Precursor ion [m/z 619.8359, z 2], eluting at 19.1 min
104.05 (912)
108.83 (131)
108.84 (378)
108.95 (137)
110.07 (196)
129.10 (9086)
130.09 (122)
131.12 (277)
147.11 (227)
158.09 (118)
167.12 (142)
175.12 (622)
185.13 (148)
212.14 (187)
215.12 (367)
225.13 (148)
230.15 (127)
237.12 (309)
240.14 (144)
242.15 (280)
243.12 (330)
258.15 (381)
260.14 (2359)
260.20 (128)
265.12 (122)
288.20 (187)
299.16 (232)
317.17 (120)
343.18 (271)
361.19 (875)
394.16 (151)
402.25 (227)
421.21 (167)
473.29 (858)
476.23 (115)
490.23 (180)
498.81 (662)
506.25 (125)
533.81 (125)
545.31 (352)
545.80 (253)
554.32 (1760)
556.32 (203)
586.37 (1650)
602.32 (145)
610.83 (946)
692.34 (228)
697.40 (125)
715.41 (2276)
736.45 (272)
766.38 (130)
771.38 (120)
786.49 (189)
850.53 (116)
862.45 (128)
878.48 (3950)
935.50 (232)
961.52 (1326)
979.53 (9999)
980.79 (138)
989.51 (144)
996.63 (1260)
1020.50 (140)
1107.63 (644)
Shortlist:
- MKTYELANLR 0.99
Chemical formula: C54H91N15O16S
Calculated mass: 1237.6489 Da
Error: +6.7 ppm
Backbone bonds with an ion: 9 of 9
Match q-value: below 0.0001
Protein: Elongation factor G (DEACI_2069, A0A8S0VWZ4)
Measured neutral mass: 1237.657 Da
Order not shown by the fragments: none
Peak labels: 104.05 is imm(M), 158.09 is y1-NH3, 175.12 is y1, 185.13 is int(LA), 212.14 is int(KT-H2O), 230.15 is int(KT), 237.12 is int(TY-CO), 243.12 is b2-NH3, 260.14 is b2, 265.12 is int(TY), 288.20 is y2, 343.18 is b3-H2O, 361.19 is b3, 394.16 is int(TYE), 402.25 is y3, 473.29 is y4, 476.23 is b8^2, 506.25 is b4-H2O, 545.31 is y9-H2O^2, 545.80 is y9-NH3^2, 554.32 is y9^2, 586.37 is y5, 610.83 is prec-H2O^2, 697.40 is y6-H2O, 715.41 is y6, 766.38 is b6, 878.48 is y7, 961.52 is y8-H2O, 979.53 is y8, 1107.63 is y9

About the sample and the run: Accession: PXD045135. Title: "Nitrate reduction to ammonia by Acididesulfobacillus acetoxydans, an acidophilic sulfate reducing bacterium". The sample was prepared from Acididesulfobacillus acetoxydans. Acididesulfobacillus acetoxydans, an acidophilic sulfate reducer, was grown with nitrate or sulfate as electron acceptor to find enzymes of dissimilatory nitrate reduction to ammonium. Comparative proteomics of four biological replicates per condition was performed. Recorded for this sample: strain: DSM 29876; material: cells; medium: anoxic basal medium with glycerol and yeast extract; time: mid-exponential phase; treatment: sulfate as electron acceptor (20 mM sulfate). The sample was digested using trypsin. Run on Orbitrap Exploris 480, fragmented with HCD.